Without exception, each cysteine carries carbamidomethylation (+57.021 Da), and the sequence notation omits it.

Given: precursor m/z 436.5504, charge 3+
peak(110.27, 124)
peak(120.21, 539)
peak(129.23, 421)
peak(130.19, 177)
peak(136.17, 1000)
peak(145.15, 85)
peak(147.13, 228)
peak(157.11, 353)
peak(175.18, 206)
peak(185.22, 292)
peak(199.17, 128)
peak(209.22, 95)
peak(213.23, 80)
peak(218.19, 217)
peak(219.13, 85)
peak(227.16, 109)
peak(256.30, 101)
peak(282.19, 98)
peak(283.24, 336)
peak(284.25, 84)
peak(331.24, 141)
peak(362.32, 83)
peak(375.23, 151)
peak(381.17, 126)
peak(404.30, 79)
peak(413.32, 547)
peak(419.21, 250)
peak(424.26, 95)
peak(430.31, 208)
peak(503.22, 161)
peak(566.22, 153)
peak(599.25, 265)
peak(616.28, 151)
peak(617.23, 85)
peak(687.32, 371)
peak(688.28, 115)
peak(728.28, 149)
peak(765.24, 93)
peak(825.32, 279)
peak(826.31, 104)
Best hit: YFATPESHSLR
Confidence in the match: almost certain, 99%
Modified residues: none | Calculated monoisotopic mass: 1306.6306 Da | Precursor mass error: -0.9 ppm | Share of listed intensity explained: 44% | Bond coverage: 5 of 10 | Order taken from the database: Y1-T4, S7-H8, S9-L10
Annotated peaks:
peak(110.27, 124) [?]
peak(120.21, 539) [immonium F]
peak(129.23, 421) [?]
peak(130.19, 177) [?]
peak(136.17, 1000) [immonium Y]
peak(145.15, 85) [?]
peak(147.13, 228) [?]
peak(157.11, 353) [y1-H2O]
peak(175.18, 206) [y1]
peak(185.22, 292) [?]
peak(199.17, 128) [?]
peak(209.22, 95) [?]
peak(213.23, 80) [?]
peak(218.19, 217) [?]
peak(219.13, 85) [?]
peak(227.16, 109) [?]
peak(256.30, 101) [?]
peak(282.19, 98) [?]
peak(283.24, 336) [?]
peak(284.25, 84) [?]
peak(331.24, 141) [?]
peak(362.32, 83) [?]
peak(375.23, 151) [y3]
peak(381.17, 126) [?]
peak(404.30, 79) [y7-H2O++]
peak(413.32, 547) [y7++]
peak(419.21, 250) [?]
peak(424.26, 95) [?]
peak(430.31, 208) [?]
peak(503.22, 161) [?]
peak(566.22, 153) [?]
peak(599.25, 265) [y5]
peak(616.28, 151) [?]
peak(617.23, 85) [?]
peak(687.32, 371) [?]
peak(688.28, 115) [?]
peak(728.28, 149) [y6]
peak(765.24, 93) [?]
peak(825.32, 279) [y7]
peak(826.31, 104) [y7 M+1]

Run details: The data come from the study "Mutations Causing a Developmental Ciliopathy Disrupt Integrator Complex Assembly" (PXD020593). The study's record names Drosophila melanogaster and Homo sapiens. The study identifies INTS13 germline variants in families with an oral-facial-digital ciliopathy and tests how they affect Integrator complex assembly. These runs are affinity pull-downs from nuclear extracts of S2 cells expressing tagged wild-type INTS13, the two patient-derived INTS13 variants, or INTS15, compared with control pull-downs, to identify co-purifying Integrator subunits. Sample details: strain: S2. The sample was digested using trypsin. The instrument used was Orbitrap Fusion. Expect fragment mass errors of up to 0.5 m/z.